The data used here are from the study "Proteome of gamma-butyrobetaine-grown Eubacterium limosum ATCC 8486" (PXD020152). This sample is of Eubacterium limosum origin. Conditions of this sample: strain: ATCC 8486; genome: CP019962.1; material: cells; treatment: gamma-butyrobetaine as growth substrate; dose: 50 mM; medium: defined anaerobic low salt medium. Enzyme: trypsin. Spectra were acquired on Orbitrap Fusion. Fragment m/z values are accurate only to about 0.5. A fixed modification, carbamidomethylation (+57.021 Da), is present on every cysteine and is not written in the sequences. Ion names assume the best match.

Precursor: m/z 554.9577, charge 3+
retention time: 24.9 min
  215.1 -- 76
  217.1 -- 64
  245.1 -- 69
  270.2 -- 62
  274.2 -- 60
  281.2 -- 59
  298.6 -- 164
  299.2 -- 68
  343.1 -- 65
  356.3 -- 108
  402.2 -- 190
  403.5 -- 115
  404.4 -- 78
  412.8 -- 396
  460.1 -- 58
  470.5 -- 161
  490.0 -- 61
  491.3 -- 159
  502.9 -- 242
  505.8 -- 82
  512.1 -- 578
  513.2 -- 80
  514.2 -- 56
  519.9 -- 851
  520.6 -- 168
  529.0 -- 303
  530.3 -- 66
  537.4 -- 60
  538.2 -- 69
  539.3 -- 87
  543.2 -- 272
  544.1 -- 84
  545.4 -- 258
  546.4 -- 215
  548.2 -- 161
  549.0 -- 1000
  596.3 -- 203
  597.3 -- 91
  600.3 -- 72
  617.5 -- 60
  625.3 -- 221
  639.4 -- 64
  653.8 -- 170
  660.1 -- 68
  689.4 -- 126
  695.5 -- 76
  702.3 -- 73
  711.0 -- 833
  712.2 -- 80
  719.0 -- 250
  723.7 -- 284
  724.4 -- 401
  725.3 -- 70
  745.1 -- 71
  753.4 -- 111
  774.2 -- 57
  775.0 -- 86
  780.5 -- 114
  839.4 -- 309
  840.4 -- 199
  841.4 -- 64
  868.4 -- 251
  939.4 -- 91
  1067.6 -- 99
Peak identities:
270.2 → y4++
274.2 → y2+
298.6 → y5++
356.3 → y6++
402.2 → y3+
412.8 → y7++
470.5 → y8++
512.1 → b4+ or y13+++
519.9 → y9++
539.3 → y4+
549.0 → p-H2O+++
596.3 → y5+
597.3 → y5+ isotope
625.3 → b5+
689.4 → y12++
695.5 → b12++
724.4 → b6+
725.3 → b6+ isotope
745.1 → b13++
839.4 → b7+
840.4 → b7+ isotope
939.4 → y8+
1067.6 → b9+
Putative peptide: ERPEIVDLDGHQVR (prob. 0.50) or ERPELVDLDGHQVR (prob. 0.50)
The I/L forms fit the peaks equally well.
Neutral mass: 1661.851 Da